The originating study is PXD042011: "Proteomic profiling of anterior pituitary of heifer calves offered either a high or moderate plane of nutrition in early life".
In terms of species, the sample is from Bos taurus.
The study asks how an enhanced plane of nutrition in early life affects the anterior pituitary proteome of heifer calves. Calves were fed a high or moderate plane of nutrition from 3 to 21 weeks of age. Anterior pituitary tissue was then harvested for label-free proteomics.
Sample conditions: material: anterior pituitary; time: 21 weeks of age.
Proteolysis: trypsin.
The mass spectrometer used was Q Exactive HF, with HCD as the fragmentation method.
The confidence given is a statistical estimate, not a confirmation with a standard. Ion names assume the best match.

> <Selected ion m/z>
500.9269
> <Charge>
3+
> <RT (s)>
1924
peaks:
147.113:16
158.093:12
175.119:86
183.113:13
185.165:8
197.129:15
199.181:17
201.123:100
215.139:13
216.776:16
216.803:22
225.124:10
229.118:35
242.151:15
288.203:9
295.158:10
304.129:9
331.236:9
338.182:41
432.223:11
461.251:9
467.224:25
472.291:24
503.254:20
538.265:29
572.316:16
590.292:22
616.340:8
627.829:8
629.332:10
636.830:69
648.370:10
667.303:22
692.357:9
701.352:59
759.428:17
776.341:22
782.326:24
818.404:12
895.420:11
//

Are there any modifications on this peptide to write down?
No modifications to list.

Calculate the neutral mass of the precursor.
1499.759 Da = 3 × (m/z − 1.00728).

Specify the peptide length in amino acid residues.
A total of 12 residues.

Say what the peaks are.
175.119 = y1+ +R; 432.223 = y3+ +QE; 503.254 = y4+ +A; 616.340 = y5+ +L; 636.830 = y10++; 701.352 = y11++ +E; 229.118 = b2+ +VE; 158.093 = y1-NH3+; 627.829 = y10-H2O++; 201.123 = a2+

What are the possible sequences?
VEELERELAQER [99%]
Another precursor seems to contribute: QLVHELDEAEYR [z=3] - 242.151 = b2+; 338.182 = y2+; 467.224 = y3+; 538.265 = y4+; 667.303 = y5+; 782.326 = y6+; 895.420 = y7+